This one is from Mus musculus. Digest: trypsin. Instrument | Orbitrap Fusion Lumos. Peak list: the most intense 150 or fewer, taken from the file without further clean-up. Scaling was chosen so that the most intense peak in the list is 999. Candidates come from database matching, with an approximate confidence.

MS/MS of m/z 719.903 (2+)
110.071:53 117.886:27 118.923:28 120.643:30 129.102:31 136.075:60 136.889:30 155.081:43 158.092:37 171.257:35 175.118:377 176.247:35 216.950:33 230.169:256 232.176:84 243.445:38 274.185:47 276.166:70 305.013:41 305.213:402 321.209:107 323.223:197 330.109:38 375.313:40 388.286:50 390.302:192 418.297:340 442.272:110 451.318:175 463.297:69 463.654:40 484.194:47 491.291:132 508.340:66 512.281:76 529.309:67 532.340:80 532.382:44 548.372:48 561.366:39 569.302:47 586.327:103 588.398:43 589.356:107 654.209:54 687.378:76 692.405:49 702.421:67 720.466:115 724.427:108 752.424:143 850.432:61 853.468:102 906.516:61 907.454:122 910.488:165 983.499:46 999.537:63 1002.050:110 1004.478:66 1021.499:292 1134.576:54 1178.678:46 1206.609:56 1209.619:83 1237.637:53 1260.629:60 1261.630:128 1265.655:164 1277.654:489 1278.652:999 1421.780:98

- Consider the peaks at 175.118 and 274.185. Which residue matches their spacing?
  The gap amounts to 99.067; the matching residue is valine (V) at residue mass 99.068.

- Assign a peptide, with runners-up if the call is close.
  {"[TMTpro]-INGYTGPGTVR": 0.99}

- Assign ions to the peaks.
  305.213 intact tag | 175.118 y(1) | 418.297 b(1) | 1021.499 y(10) | 390.302 a(1) | 910.488 b(6) | 752.424 b(4) | 907.454 y(9) | 724.427 a(4) | 589.356 b(3) | 586.327 y(6) | 853.468 b(5) | 532.340 b(2) | 687.378 y(7) | 512.281 y(5)-NH3 | 529.309 y(5) | 1004.478 y(10)-NH3 | 850.432 y(8) | 136.075 imm Y | 274.185 y(2) | 569.302 y(6)-NH3 | 561.366 a(3) | 158.092 y(1)-NH3

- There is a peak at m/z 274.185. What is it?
  The annotation at m/z 274.185 is y(2), which stands for the last 2 residues (VR), charge 1+.

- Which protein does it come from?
  Transcription factor p65 (Rela, Q04207), residues 63 to 73.